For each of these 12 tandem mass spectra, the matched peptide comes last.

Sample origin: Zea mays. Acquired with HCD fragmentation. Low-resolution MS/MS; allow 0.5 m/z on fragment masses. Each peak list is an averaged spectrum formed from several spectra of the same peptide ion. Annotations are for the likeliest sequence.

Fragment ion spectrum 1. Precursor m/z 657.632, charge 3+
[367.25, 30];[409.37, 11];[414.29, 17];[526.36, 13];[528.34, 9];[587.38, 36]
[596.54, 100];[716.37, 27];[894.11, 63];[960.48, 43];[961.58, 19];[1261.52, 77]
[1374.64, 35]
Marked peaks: y7-H2O²⁺ = 414.29, y5 = 587.38, y16³⁺ = 596.54, y6 = 716.37, y16²⁺ = 894.11, y8 = 960.48, y8 M+1 = 961.58, y11 = 1261.52, y12 = 1374.64
Top candidate: ALPDSLLDGEDEEHDSTK 0.90
Share of listed intensity explained: 87%

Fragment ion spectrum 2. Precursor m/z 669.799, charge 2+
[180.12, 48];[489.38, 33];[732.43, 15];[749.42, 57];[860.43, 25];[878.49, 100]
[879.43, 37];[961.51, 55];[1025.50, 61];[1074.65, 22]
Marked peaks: y4 = 489.38, y6-NH3 = 732.43, y6 = 749.42, y7-H2O = 860.43, y7 = 878.49, y7 M+1 = 879.43, y8 = 1025.50
Top candidate: AEIM(ox)EEMDNLK 0.90
Share of listed intensity explained: 72%

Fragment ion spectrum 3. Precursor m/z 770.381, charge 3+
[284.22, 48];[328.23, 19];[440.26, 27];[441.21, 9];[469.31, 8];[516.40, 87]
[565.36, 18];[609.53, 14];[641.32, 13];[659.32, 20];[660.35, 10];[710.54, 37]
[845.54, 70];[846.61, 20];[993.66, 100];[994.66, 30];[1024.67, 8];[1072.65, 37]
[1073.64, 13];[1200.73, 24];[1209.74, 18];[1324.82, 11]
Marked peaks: y2 = 284.22, b5-H2O = 440.26, b5-H2O M+1 = 441.21, y5 = 609.53, y6 = 710.54, y8 = 993.66, y8 M+1 = 994.66, y10 = 1209.74, y11 = 1324.82
Top candidate: ETVAGLSPDDDSEPWTILVHK 0.90
Share of listed intensity explained: 46%

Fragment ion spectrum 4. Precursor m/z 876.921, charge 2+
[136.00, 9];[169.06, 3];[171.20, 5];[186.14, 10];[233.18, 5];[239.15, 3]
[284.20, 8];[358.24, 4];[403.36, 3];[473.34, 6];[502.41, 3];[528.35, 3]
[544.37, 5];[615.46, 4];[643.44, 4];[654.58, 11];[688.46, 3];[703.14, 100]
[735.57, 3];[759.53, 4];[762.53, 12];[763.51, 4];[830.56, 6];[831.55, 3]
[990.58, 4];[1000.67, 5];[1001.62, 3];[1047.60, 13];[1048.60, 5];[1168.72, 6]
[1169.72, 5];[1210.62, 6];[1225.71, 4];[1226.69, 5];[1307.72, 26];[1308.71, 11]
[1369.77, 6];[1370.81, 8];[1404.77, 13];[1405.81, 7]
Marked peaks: Y immonium = 136.00, b2-NH3 = 169.06, b2 = 186.14, y5 = 473.34, y6 = 544.37, y7 = 615.46, y13²⁺ = 654.58, b6-H2O = 688.46, y14²⁺ = 703.14, a7 = 735.57, y8 = 762.53, y10 = 990.58, y11 = 1047.60, y11 M+1 = 1048.60, y12 = 1210.62, y13 = 1307.72, y13 M+1 = 1308.71, y14 = 1404.77, y14 M+1 = 1405.81
Top candidate: ANYPPYGIDFAAGPSGR 0.99
Share of listed intensity explained: 72%

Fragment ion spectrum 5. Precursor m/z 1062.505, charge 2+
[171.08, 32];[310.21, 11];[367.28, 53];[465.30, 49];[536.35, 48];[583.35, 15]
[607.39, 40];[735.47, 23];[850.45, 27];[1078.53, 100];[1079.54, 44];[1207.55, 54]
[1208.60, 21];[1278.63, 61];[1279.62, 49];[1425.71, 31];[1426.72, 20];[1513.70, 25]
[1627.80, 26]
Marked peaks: b2 = 171.08, b4-H2O = 367.28, y4 = 465.30, y5 = 536.35, y6 = 607.39, y8 = 735.47, y13 = 1078.53, y13 M+1 = 1079.54, y14 = 1207.55, y14 M+1 = 1208.60, y15 = 1278.63, y15 M+1 = 1279.62, y16 = 1425.71, y16 M+1 = 1426.72
Top candidate: AVLTLNSFAEGGDGGGAAAC(cam)TGK 0.90
Share of listed intensity explained: 86%; Protein match: Kiwellin-1 (KWL1, A0A1D6GNR3)

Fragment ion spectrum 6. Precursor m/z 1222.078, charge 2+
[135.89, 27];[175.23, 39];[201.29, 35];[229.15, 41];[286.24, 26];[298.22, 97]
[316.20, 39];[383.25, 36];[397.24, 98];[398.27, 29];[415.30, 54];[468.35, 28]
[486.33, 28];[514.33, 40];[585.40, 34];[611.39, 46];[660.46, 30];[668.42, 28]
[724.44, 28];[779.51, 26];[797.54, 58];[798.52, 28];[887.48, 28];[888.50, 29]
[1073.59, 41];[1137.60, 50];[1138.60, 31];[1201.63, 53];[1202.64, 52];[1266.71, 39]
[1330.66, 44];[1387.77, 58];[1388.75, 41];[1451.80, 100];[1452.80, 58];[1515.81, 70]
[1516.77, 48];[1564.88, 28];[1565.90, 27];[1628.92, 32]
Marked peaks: y1 = 175.23, a2 = 201.29, b2 = 229.15, b3-H2O = 298.22, b3 = 316.20, b4-H2O = 397.24, b4-H2O M+1 = 398.27, b4 = 415.30, a5 = 486.33, b5 = 514.33, b6 = 585.40, y5 = 611.39, b7-H2O = 668.42, y6 = 724.44, b8-H2O = 797.54, b8-H2O M+1 = 798.52, y7 = 887.48, y10 = 1201.63, y11 = 1330.66, y13 = 1515.81, y13 M+1 = 1516.77, y14 = 1628.92
Top candidate: DLSVVATEIGQEGQEYLM(ox)M(ox)AAR 0.99
Share of listed intensity explained: 58%

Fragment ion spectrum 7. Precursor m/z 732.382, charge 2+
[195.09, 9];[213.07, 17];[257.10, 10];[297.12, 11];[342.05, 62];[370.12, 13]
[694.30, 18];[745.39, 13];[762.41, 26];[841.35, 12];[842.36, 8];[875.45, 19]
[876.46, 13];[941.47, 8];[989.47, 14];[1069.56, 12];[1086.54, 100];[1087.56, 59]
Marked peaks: b2-H2O = 213.07, y6-NH3 = 745.39, y6 = 762.41, y7 = 875.45, y7 M+1 = 876.46, b8-NH3 = 941.47, y8 = 989.47, y9-NH3 = 1069.56, y9 = 1086.54, y9 M+1 = 1087.56
Top candidate: ETM(ox)PNIQQIFVK 0.90
Share of listed intensity explained: 66%; Protein match: Ferredoxin-dependent glutamate synthase, chloroplastic (GLSF, P23225)

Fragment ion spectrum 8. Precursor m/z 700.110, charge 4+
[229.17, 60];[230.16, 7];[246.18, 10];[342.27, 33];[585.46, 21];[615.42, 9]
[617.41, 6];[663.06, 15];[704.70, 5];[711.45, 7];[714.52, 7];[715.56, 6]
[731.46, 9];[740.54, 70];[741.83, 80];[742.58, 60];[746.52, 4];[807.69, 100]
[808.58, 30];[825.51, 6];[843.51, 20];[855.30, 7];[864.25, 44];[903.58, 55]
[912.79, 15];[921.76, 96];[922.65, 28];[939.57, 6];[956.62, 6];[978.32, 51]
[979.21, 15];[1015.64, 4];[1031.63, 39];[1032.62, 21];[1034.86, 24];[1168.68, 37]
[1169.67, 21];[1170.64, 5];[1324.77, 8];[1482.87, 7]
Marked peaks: b2 = 229.17, y2 = 246.18, b3 = 342.27, y11²⁺ = 663.06, y6 = 740.54, y13²⁺ = 741.83, y14²⁺ = 807.69, b7-H2O = 825.51, b7 = 843.51, y15²⁺ = 864.25, y7 = 903.58, y16-H2O²⁺ = 912.79, y16²⁺ = 921.76, b8 = 956.62, y17²⁺ = 978.32, y8 = 1031.63, y8 M+1 = 1032.62, y18²⁺ = 1034.86, y9 = 1168.68, y9 M+1 = 1169.67, y11 = 1324.77, y13 = 1482.87
Top candidate: DLLEQMLIDIMGTGVHQYPFLHAR 0.99
Share of listed intensity explained: 78%

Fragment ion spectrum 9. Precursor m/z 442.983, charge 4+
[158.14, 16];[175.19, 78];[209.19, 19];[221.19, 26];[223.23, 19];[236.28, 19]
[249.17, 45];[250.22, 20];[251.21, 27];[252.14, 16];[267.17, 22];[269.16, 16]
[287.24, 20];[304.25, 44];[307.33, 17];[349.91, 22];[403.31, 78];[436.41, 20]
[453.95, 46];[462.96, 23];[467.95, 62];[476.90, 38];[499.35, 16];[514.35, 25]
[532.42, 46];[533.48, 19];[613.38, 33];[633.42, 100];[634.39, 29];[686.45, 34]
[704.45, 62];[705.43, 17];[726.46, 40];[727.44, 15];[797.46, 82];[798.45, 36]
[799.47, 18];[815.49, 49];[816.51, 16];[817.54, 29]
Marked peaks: y1-NH3 = 158.14, y1 = 175.19, b2-H2O = 249.17, b2 = 267.17, y2-NH3 = 287.24, y2 = 304.25, y3 = 403.31, b8-H2O²⁺ = 467.95, b8²⁺ = 476.90, b4-H2O = 499.35, y4-H2O = 514.35, y4 = 532.42, b5-H2O = 613.38, y5 = 633.42, y5 M+1 = 634.39, y6-H2O or y12-H2O²⁺ = 686.45, y6 = 704.45, y6 M+1 = 705.43, b6-H2O = 726.46, b7 = 815.49, b7 M+1 = 816.51, y7 = 817.54
Top candidate: EHLHNLAHLATEVER 0.99
Share of listed intensity explained: 66%

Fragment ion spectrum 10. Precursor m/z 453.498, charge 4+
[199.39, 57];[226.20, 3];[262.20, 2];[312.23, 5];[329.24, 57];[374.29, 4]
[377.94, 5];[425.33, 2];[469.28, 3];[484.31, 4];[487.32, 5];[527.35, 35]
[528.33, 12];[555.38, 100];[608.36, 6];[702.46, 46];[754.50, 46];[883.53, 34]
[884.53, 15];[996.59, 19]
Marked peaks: y3²⁺ = 199.39, b3-NH3 = 312.23, b3 = 329.24, y6²⁺ = 377.94, a5 = 527.35, b5 or y9²⁺ = 555.38, b6 = 702.46, y6 = 754.50, y7 = 883.53, y7 M+1 = 884.53, y8 = 996.59
Top candidate: ARTPEFLLEVEELHK 0.99
Share of listed intensity explained: 91%; Protein match: ATP-dependent Clp protease proteolytic subunit (clpP, P26567)

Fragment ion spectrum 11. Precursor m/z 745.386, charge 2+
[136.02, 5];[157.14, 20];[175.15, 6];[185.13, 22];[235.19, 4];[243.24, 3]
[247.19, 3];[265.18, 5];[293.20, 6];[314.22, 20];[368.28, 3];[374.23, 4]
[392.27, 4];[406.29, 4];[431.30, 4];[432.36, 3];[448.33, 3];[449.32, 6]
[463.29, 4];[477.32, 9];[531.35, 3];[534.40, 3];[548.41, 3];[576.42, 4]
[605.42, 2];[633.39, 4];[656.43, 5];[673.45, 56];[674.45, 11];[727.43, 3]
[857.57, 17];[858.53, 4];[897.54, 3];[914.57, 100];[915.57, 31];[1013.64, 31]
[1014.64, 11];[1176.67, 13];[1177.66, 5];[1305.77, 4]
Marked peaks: Y immonium = 136.02, y1-H2O or a2 = 157.14, y1 = 175.15, b2 = 185.13, b3 = 314.22, y3-NH3 = 374.23, y4-NH3 = 431.30, y4 = 448.33, a4 = 449.32, b4 = 477.32, a5 = 548.41, a6 = 605.42, b6 = 633.39, y6-NH3 = 656.43, y6 = 673.45, y6 M+1 = 674.45, y7-NH3 = 727.43, y8 = 857.57, y8 M+1 = 858.53, y9 = 914.57, y9 M+1 = 915.57, y10 = 1013.64, y10 M+1 = 1014.64, y11 = 1176.67, y11 M+1 = 1177.66, y12 = 1305.77
Top candidate: ALEYVGLAPQGSER 0.99
Share of listed intensity explained: 89%

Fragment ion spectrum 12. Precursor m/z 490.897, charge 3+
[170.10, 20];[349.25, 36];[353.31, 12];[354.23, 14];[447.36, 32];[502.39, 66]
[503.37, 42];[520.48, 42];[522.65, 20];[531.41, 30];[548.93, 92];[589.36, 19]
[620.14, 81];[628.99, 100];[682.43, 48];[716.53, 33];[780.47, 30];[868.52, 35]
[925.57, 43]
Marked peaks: y4 = 502.39, y10²⁺ = 520.48, y11²⁺ = 548.93, y12²⁺ = 628.99, y8 = 868.52, y9 = 925.57
Top candidate: DVC(cam)GNGTGHAEVVR 0.90
Share of listed intensity explained: 48%